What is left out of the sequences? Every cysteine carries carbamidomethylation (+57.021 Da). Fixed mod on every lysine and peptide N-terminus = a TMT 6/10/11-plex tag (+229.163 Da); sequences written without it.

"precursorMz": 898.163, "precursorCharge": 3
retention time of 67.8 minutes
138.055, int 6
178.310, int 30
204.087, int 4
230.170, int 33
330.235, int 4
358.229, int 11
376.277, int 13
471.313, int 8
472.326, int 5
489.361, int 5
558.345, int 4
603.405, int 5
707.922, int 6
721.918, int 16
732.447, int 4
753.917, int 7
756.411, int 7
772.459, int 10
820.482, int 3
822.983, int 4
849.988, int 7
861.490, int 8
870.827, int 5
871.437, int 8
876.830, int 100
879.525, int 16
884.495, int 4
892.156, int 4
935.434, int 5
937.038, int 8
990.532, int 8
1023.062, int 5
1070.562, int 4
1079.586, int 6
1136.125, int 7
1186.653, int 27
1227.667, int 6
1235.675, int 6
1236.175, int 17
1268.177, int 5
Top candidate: QLSM[Oxidation]DDLTKPVEEENIK
Probability correct: 99%
Other possibilities: none in contention
PTMs: oxidation on M4
Cleavages seen: 14 of 16
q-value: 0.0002
Precursor neutral mass: 2691.467 Da
Order not fixed by the main ion series: M4-D5, P10-V11
Peak identities:
138.055, int 6 none
178.310, int 30 none
204.087, int 4 none
230.170, int 33 intact tag
330.235, int 4 a1
358.229, int 11 b1
376.277, int 13 y1
471.313, int 8 b2
472.326, int 5 none
489.361, int 5 y2
558.345, int 4 b3
603.405, int 5 y3
707.922, int 6 none
721.918, int 16 none
732.447, int 4 y4
753.917, int 7 b9^2+
756.411, int 7 b5-64
772.459, int 10 y9^2+
820.482, int 3 none
822.983, int 4 y10^2+
849.988, int 7 none
861.490, int 8 y5
870.827, int 5 none
871.437, int 8 b6-64
876.830, int 100 parent-64^3+
879.525, int 16 y11^2+
884.495, int 4 none
892.156, int 4 parent-18^3+
935.434, int 5 b6
937.038, int 8 y12^2+
990.532, int 8 y6
1023.062, int 5 none
1070.562, int 4 none
1079.586, int 6 none
1136.125, int 7 none
1186.653, int 27 y8
1227.667, int 6 none
1235.675, int 6 none
1236.175, int 17 none
1268.177, int 5 none

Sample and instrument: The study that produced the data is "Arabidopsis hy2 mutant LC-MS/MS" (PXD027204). Organism of origin: Arabidopsis thaliana. Experimental condition: strain: Col-4; material: seedlings; genotype: wild type; medium: half-strength Murashige and Skoog, 1% sucrose, agar; fraction: 5. The proteins were cleaved with trypsin. Spectra were recorded on Orbitrap Fusion Lumos using HCD fragmentation.